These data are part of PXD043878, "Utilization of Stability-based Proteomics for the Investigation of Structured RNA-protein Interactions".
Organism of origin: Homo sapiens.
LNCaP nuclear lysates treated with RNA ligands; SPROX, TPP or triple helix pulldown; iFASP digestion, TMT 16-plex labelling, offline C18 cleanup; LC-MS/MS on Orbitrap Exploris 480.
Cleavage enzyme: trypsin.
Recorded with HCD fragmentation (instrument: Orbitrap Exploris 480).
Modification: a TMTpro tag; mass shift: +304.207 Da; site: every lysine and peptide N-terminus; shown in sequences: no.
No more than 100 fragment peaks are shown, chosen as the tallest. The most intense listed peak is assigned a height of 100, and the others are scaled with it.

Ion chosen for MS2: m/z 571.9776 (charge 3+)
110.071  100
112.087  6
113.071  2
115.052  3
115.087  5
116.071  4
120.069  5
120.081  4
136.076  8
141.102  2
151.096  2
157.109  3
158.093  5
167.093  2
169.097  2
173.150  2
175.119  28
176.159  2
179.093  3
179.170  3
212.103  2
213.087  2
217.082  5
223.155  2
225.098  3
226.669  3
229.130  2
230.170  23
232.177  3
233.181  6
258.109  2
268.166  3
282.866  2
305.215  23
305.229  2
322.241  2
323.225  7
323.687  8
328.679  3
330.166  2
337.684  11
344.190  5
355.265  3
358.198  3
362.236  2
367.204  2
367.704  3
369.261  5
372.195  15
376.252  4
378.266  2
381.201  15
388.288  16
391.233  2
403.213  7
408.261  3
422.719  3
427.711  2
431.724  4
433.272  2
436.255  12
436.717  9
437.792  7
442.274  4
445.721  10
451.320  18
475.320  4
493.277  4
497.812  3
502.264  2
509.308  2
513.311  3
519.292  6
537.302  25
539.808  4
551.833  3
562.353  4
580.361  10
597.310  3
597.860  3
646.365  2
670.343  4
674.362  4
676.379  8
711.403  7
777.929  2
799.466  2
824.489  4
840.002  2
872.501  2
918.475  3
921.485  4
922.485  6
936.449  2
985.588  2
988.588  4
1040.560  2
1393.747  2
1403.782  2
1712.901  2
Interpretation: MTHSELMEK
Est. probability: 99%
Other possibilities: none
Mods: only the fixed ones | Calculated monoisotopic mass: 1712.9087 Da | Precursor mass error: +1.3 ppm | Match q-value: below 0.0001 | Observed mass: 1712.911 Da | Residues the ladder does not order: none
Assignments: 110.071 (H immonium); 537.302 (b2); 305.215 (tag ion); 451.320 (y1); 381.201 (b4 2+); 372.195 (b4-H2O 2+); 436.255 (b1); 337.684 (b3 2+); 580.361 (y2); 445.721 (b5 2+); 436.717 (b5-H2O 2+); 711.403 (y3); 519.292 (b2-H2O); 217.082 (int(SE)); 824.489 (y4); 562.353 (y2-H2O); 674.362 (b3); 408.261 (a1); 328.679 (b3-H2O 2+); 225.098 (int(HS)); 509.308 (a2); 502.264 (b6 2+); 1040.560 (y6); 646.365 (a3); 330.166 (int(SEL))